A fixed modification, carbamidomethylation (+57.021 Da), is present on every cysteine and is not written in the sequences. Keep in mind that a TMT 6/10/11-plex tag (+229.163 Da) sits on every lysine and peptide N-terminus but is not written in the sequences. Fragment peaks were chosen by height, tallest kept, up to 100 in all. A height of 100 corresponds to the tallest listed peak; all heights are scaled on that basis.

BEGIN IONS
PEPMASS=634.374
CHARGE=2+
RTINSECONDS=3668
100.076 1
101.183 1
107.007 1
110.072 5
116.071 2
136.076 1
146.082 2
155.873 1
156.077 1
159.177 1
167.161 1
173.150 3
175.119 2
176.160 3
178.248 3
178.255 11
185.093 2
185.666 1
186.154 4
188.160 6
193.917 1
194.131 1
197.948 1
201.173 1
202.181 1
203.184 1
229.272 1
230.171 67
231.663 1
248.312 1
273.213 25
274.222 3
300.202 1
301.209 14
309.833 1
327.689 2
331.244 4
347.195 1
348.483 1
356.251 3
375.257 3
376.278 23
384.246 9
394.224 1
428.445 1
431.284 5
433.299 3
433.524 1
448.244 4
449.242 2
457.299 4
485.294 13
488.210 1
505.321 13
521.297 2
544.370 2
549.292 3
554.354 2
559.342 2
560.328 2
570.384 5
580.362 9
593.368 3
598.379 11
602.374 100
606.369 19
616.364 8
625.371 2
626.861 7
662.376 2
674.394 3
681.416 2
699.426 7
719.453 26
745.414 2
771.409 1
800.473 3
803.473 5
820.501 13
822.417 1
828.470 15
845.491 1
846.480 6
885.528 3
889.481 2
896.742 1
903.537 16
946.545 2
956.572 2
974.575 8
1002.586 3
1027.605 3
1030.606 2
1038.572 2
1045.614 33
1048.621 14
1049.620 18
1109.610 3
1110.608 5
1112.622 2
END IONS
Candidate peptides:
* AM(ox)TITEK (firm, 99%)
Modified residues: oxidation on M2
Theoretical neutral mass: 1266.7259 Da
Intensity explained: 60%
Bond coverage: 6 of 6
Source protein: 3-isopropylmalate dehydratase large subunit (leuC, Q24XT4)
Residues: 2-8
Organism: Desulfitobacterium hafniense
Assigned peaks: {"230.171": "tag ion", "273.213": "a1", "301.209": "b1", "376.278": "y1", "384.246": "b2-CH4SO", "448.244": "b2", "485.294": "b3-CH4SO", "505.321": "y2", "521.297": "a3", "549.292": "b3", "598.379": "b4-CH4SO", "602.374": "prec-CH4SO(2+)", "606.369": "y3", "625.371": "prec-H2O(2+)", "662.376": "b4", "699.426": "b5-CH4SO", "719.453": "y4", "745.414": "b5-H2O", "803.473": "y5-NH3", "820.501": "y5", "828.470": "b6-CH4SO", "903.537": "y6-CH4SO"}

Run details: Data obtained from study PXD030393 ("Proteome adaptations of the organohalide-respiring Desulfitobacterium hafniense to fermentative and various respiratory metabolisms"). The origin of the sample is Desulfitobacterium hafniense DCB-2. Sample details: strain: DCB-2; material: cells; extract: OFF-Gel peptide fraction; fraction: 05. Proteolysis was carried out with trypsin. Acquisition: HCD on Orbitrap Fusion Lumos.